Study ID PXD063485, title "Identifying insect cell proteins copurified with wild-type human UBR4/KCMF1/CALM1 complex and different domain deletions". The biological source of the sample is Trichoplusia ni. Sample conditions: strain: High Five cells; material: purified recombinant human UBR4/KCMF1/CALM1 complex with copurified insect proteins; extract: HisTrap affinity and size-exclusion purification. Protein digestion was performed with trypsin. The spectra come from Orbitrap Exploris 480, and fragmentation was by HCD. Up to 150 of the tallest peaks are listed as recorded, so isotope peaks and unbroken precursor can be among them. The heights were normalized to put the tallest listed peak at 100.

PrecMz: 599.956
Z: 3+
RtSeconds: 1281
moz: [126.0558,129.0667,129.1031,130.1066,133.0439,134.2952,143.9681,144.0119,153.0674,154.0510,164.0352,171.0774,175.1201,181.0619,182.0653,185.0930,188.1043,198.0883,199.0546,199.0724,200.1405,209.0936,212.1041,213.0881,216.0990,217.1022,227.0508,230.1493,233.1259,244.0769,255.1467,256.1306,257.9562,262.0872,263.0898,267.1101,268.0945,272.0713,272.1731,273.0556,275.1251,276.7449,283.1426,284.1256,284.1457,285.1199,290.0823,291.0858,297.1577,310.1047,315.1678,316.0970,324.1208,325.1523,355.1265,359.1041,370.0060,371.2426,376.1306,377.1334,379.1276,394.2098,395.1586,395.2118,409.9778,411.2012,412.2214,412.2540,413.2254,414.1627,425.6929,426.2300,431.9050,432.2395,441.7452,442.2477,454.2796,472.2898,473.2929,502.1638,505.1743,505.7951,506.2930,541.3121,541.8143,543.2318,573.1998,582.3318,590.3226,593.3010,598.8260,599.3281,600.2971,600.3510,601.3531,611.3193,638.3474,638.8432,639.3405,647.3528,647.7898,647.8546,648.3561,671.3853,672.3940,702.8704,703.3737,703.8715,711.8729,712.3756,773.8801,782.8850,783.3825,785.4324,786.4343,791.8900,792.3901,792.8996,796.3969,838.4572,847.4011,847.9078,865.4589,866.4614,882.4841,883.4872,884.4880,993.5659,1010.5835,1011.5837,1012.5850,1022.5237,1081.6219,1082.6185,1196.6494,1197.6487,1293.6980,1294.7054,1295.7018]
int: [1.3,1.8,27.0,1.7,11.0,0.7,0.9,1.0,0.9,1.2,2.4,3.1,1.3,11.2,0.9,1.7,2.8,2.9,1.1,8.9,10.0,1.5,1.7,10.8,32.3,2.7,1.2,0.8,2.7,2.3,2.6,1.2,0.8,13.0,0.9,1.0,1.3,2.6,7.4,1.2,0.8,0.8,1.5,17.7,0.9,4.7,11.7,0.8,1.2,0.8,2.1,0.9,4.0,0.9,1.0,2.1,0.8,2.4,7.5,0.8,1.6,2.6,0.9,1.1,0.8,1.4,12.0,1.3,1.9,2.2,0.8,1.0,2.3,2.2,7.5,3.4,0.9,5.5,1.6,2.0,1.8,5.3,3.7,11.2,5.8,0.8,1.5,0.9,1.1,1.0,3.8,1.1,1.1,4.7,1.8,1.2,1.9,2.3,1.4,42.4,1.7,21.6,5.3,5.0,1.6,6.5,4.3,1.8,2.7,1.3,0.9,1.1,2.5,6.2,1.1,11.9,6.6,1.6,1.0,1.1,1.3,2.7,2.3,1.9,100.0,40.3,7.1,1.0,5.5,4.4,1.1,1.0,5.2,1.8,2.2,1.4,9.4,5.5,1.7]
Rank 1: SQC(cam)EPDAKPNAQTVPR [secure, 99%]
Modified residues: carbamidomethylation on C3 | Chemical formula: C73H120N24O27S | Theoretical neutral mass: 1796.8475 Da | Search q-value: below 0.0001 | Protein: Zinc finger protein 91-like (LOC113507241, A0A7E5X0B4) | Residues: 1249-1264
Annotated peaks: 175.12: y1, 272.17: y2, 371.24: y3, 472.29: y4, 671.39: y6, 785.43: y7, 882.48: y8, 441.75: y8++, 1010.58: y9, 505.80: y9++, 1081.62: y10, 541.31: y10++, 1196.65: y11, 1293.70: y12, 647.35: y12++, 711.87: y13++, 791.89: y14++, 216.10: b2, 376.13: b3, 505.17: b4, 255.15: y2-NH3, 454.28: y4-H2O, 865.46: y8-NH3, 638.35: y12-H2O++, 638.84: y12-NH3++, 702.87: y13-H2O++, 782.89: y14-H2O++, 783.38: y14-NH3++, 847.40: y15-NH3++, 198.09: b2-H2O, 199.07: b2-NH3, 359.10: b3-NH3, 188.10: a2, 185.09: int. PD-CO, 200.14: int. AK, 212.10: int. PN, 213.09: int. PD, 262.09: int. C(cam)E-CO, 272.07: int. C(cam)E-H2O, 283.14: int. PNA, 284.13: int. PDA, 290.08: int. C(cam)E, 315.17: int. DAK, 411.20: int. PNAQ, 412.22: int. PDAK, 502.16: int. C(cam)EPD, 611.32: int. PNAQTV, 133.04: imm(C(cam)), 217.10: b2 13C, 263.09: int. C(cam)E-CO 13C, 291.09: int. C(cam)E 13C, 377.13: b3 13C, 413.23: int. PDAK 13C, 442.25: y8++ 13C, 473.29: y4 13C, 506.29: y9++ 13C, 541.81: y10++ 13C, 639.34: y12-NH3++ 13C, 647.85: y12++ 13C, 648.36: y12++ 13C2, 672.39: y6 13C, 703.37: y13-H2O++ 13C, 703.87: y13-H2O++ 13C2, 712.38: y13++ 13C, 786.43: y7 13C, 792.39: y14++ 13C, 866.46: y8-NH3 13C, 883.49: y8 13C, 884.49: y8 13C2, 1011.58: y9 13C, 1012.59: y9 13C2, 1082.62: y10 13C, 1197.65: y11 13C, 1294.71: y12 13C, 1295.70: y12 13C2